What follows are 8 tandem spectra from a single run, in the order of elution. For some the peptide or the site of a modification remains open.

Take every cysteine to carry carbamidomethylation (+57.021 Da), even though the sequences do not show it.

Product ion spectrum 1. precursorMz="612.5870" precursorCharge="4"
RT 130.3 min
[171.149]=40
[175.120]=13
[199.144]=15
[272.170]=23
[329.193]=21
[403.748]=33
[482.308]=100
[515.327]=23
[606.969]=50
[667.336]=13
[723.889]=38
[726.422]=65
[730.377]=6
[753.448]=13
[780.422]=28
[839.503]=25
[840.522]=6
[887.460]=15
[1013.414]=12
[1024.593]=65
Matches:
#1 RKGVAGELCPHQLIMTATPIPR via the M+2 peak: 0.90
PTMs: only the fixed ones | Matched intensity: 38% | Protein's organism: Pseudomonas putida | Observed mass: 2446.319 Da (M+2 peak)
Assigned peaks: {"482.31": "y4", "723.89": "b13++", "780.42": "b14++", "272.17": "y2", "887.46": "b16-H2O++", "175.12": "y1", "667.34": "b12++"}

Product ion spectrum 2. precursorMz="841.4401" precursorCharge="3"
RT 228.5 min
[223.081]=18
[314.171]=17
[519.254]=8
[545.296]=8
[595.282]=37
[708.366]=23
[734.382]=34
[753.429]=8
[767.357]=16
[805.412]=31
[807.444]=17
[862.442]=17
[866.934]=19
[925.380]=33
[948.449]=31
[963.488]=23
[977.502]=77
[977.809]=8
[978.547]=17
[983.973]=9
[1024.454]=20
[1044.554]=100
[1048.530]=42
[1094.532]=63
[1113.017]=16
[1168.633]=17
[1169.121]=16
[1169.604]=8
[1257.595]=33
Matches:
#1 QRNQLLASMTDEVGGLVLGNNYK via the M+2 peak: 0.35
#2 QRNQLLGSMTDEVAGLVLGNNYK via the M+2 peak: 0.25
The evidence is split between these peptides.
Observed mass: 2521.298 Da (M+2 peak)
Assigned peaks (top candidate): {"595.28": "y5", "805.41": "y15++", "708.37": "y6", "807.44": "y7", "753.43": "b6"}

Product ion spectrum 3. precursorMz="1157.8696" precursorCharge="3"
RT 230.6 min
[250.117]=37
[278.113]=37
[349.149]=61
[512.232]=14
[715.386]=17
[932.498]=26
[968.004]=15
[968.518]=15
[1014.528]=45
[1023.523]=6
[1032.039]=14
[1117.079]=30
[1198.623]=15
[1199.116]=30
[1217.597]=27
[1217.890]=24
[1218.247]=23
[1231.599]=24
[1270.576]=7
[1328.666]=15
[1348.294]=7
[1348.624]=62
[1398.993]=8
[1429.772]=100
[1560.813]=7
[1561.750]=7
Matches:
#1 NYAVDFDGDGHINIWNNPDDAIGSVASYFKR via the M+1 peak: 0.30
#2 NYAVDFDGDGHINIWNDPDDAIGSVASYFKR: 0.15
#3 NYAVDFDGDGHINIWN[+0.9840]NPDDAIGSVASYFKR: 0.05
Observed mass: 3470.587 Da (M+1 peak)
Assigned peaks (top candidate): {"349.15": "b3", "1014.53": "y9", "250.12": "a2", "278.11": "b2", "512.23": "int PDDAI", "1561.75": "y28++"}

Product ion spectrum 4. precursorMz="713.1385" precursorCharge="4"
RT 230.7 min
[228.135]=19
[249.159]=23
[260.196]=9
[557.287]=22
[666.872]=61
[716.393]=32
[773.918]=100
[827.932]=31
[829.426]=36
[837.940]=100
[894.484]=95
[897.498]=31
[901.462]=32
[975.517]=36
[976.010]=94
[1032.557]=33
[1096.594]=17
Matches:
#1 VAGETVVQLYLQDVSASMSRPVKELK via the M+2 peak: 0.90
PTMs: none | Matched intensity: 84% | Protein's organism: Pseudomonas putida | Observed mass: 2848.525 Da (M+2 peak)
Assigned peaks: {"773.92": "y14++", "837.94": "y15++", "894.48": "y16++", "976.01": "y17++", "666.87": "y12++", "829.43": "y15-NH3++", "1032.56": "y18++", "716.39": "y13++", "897.50": "b9", "557.29": "b6", "228.14": "b3", "1096.59": "y19++", "260.20": "y2"}

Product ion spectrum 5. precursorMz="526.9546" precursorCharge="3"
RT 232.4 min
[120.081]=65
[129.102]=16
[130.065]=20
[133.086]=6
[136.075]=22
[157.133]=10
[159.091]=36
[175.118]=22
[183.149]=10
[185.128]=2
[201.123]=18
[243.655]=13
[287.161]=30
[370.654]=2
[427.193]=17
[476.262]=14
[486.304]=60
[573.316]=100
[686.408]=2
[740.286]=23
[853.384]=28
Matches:
#1 LASGLYTWLPMGLR via the M+1 peak: 0.90
PTMs: none | Matched intensity: 46% | Protein's organism: Pseudomonas putida | Observed mass: 1577.842 Da (M+1 peak)
Assigned peaks: {"573.32": "y5", "159.09": "W immonium", "287.16": "y5++", "175.12": "y1", "136.08": "Y immonium", "476.26": "y4", "157.13": "a2", "185.13": "b2", "686.41": "y6"}

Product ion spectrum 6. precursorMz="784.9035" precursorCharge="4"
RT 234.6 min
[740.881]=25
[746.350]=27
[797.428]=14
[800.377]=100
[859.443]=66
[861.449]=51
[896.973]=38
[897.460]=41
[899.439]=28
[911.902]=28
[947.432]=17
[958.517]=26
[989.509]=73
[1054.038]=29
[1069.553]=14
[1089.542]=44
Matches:
#1 GQRDFAALVAEGQAQLSAAGFRPDYLEVR via the M+1 peak: 0.90
PTMs: none | Matched intensity: 63% | Protein's organism: Pseudomonas putida | Observed mass: 3135.585 Da (M+1 peak)
Assigned peaks: {"989.51": "y18++", "859.44": "b8", "861.45": "y15++", "1089.54": "y20++", "896.97": "y16++", "1054.04": "y19++", "746.35": "b7", "958.52": "b9", "740.88": "y13++", "797.43": "y14++"}

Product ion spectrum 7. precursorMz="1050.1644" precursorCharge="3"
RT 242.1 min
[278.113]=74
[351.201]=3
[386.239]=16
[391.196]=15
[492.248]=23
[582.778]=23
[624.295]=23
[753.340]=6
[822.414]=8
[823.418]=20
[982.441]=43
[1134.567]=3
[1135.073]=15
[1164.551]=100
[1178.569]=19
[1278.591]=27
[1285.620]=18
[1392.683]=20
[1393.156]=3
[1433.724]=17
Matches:
#1 YNITPEFFVQVGAFEQNPSNLETGN[+0.9840]GFK: 0.85
PTMs: deamidation on N25 | Matched intensity: 61% | Protein's organism: Pseudomonas putida | Observed mass: 3147.471 Da
Assigned peaks: {"1164.55": "y11", "278.11": "b2", "1278.59": "y12", "582.78": "y11++", "624.30": "y6", "492.25": "b4", "391.20": "b3", "753.34": "y7", "351.20": "y3"}

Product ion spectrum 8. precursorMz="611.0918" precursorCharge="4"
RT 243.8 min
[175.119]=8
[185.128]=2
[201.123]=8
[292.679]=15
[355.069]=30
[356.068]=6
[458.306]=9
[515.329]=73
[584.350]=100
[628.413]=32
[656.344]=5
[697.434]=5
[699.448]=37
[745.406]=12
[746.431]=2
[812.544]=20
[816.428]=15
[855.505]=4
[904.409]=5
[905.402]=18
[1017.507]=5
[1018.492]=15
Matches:
#1 APIFSATGAPPSVFAGLSALPAQLR via the M+2 peak: 0.60
Observed mass: 2440.338 Da (M+2 peak)
Assigned peaks: {"584.35": "y5", "816.43": "b9", "292.68": "y5++", "175.12": "y1", "697.43": "y6", "855.51": "y8"}

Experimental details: Sample source (organism): Pseudomonas putida KT2440. The sample: strain: PaW85 (KT2440 isogenic); material: whole cells; genotype: wild type; medium: M9 glucose + casamino acids; time: mid-log phase. The proteins had been digested by trypsin. Note that the instrument was LTQ Orbitrap XL.